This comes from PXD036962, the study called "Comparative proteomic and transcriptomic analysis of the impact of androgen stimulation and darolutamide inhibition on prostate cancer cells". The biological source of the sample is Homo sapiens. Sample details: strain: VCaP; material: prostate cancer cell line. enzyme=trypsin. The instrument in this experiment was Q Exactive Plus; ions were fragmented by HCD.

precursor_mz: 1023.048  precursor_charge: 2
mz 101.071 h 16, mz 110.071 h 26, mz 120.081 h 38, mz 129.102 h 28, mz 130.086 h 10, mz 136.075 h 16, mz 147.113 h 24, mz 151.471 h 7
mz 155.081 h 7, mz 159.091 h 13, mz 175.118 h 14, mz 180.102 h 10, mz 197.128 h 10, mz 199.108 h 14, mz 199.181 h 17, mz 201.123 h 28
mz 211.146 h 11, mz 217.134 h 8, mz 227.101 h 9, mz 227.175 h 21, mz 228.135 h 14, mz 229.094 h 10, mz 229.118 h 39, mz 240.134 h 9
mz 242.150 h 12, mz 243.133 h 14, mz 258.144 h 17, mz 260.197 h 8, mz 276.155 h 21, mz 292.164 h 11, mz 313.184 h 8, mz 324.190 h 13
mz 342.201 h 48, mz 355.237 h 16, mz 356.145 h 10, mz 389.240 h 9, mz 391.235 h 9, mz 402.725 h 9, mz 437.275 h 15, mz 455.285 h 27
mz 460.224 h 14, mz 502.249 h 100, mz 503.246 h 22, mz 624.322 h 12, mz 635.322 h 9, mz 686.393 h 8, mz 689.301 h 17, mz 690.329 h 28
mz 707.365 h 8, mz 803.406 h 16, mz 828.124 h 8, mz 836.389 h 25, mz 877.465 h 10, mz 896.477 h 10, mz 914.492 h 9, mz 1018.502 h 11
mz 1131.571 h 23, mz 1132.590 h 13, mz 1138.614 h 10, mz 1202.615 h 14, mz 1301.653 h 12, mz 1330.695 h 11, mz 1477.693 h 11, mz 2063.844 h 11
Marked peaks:
502.249	y4
342.201	b3
229.118	b2
129.102	y1-18
690.329	y6
201.123	a2
455.285	b4
147.113	y1
1131.571	y10
227.175	internal-LL
276.155	y2
258.144	y2-18
199.181	internal-LL-28
803.406	y7
101.071	imm. Q
437.275	b4-18
460.224	internal-LM(ox)QA
199.108	internal-TP
1202.615	y11
228.135	internal-LN
324.190	b3-18
1018.502	y9
1330.695	y12
1477.693	y13
356.145	internal-PEE
130.086	y1-17
896.477	b8-18
914.492	b8
227.101	internal-PE
313.184	internal-QAL
Candidate: EVLLLM(ox)QALNTLSTPEEK 99%
Calculated monoisotopic mass: 2044.0762 Da
Observed mass: 2044.081 Da